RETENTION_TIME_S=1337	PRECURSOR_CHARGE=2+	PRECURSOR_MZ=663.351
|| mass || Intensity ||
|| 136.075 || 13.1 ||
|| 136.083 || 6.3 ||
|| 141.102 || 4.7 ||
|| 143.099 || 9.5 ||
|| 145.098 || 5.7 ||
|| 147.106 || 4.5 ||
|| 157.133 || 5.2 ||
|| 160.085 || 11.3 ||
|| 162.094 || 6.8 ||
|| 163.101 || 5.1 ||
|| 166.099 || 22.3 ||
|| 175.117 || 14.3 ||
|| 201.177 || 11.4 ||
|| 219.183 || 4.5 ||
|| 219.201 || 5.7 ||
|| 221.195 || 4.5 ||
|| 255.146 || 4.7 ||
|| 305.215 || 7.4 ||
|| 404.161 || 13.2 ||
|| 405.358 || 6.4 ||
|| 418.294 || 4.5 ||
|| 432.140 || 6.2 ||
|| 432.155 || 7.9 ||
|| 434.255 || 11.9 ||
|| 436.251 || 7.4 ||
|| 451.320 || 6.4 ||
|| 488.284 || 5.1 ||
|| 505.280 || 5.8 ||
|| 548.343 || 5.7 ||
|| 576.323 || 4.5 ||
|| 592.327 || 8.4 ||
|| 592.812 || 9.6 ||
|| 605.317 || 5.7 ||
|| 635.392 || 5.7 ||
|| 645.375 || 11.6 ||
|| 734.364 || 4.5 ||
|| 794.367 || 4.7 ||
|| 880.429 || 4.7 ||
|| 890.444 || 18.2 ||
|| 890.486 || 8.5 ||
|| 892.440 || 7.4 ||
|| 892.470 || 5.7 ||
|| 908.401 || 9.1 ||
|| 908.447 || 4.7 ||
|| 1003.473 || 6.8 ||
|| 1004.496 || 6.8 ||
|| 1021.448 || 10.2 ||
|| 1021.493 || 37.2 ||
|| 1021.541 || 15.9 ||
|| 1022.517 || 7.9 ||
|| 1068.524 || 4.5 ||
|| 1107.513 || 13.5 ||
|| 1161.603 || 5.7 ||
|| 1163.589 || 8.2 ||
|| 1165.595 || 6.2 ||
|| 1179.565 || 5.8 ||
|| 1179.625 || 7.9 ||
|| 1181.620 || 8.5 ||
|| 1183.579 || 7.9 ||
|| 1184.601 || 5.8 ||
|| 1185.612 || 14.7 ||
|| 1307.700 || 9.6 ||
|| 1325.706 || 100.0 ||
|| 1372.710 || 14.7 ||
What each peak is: y1 +R (175.117), y4 +EIA (488.284), y7 +FQE (892.440), b1 +[+304.2054]-E (434.255), precursor (1325.706), tag ion (305.215)
First choice: [+304.2054]-EFQEEIAR
Probability: 65%
Other possibilities: [+304.2054]-MGVESTLER (confidence 15%)
Observed mass: 1324.687 Da

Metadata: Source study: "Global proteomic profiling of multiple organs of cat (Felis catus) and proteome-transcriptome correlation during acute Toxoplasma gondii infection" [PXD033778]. The biological material was derived from Felis catus. Experimental condition: time: 7 days post-infection. The proteins had been digested by trypsin. Which instrument? TripleTOF 5600.